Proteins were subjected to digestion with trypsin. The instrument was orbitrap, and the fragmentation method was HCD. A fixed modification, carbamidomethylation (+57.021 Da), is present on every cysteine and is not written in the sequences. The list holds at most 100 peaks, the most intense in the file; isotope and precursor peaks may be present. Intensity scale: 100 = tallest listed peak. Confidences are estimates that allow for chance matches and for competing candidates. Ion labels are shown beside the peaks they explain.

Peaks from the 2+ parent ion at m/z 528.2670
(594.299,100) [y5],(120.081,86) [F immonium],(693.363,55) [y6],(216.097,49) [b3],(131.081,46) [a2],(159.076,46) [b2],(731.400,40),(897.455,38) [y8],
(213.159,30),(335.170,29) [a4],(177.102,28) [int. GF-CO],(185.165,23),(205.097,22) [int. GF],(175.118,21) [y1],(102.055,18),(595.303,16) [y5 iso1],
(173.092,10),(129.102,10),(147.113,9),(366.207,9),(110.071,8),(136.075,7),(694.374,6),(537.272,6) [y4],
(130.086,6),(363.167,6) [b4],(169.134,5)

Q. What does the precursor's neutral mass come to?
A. 1054.519 Da [(m/z − 1.00728) × 2].

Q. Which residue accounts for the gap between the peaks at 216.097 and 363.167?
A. Measured gap 147.070 versus residue mass 147.068: a match to phenylalanine (F).

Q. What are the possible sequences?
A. SAGFVGFTNR
Conf.: 99%

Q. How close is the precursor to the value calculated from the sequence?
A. Calculated m/z 528.2671 implies an error of -0.1 ppm.

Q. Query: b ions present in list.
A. b2, b3 and b4.